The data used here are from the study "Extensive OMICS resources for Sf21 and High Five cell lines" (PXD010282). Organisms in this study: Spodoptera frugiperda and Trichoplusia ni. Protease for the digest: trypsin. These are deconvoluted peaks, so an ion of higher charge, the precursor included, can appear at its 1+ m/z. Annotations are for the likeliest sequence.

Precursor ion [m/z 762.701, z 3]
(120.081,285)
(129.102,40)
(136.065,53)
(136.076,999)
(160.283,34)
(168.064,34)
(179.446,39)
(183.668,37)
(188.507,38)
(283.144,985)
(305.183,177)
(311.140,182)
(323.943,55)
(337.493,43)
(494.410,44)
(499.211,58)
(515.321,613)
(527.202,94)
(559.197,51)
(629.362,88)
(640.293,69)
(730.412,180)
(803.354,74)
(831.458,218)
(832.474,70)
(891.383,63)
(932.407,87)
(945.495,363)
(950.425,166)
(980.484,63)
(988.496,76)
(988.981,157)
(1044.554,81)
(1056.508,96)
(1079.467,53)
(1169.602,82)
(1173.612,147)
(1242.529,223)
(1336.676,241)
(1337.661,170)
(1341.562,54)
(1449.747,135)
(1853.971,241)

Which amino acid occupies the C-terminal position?
Lysine [K].

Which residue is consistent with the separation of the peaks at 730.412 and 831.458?
They sit 101.046 apart, and that matches threonine (T) (residue mass 101.048).

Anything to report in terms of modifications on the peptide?
No.

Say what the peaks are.
305.183 y3 +GTK, 515.321 y5 +PL, 629.362 y6 +N, 730.412 y7 +T, 831.458 y8 +T, 945.495 y9 +N, 1173.612 y11 +EV, 1336.676 y12 +Y, 1449.747 y13 +L, 311.140 b2 +YF, 950.425 b8, 1242.529 b10 +YE, 129.102 y1-H2O, 932.407 b8-H2O, 283.144 a2, 120.081 imm. F, 136.076 imm. Y

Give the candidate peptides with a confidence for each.
1. YFNSGMHLYEVNTTNPLGTK	99%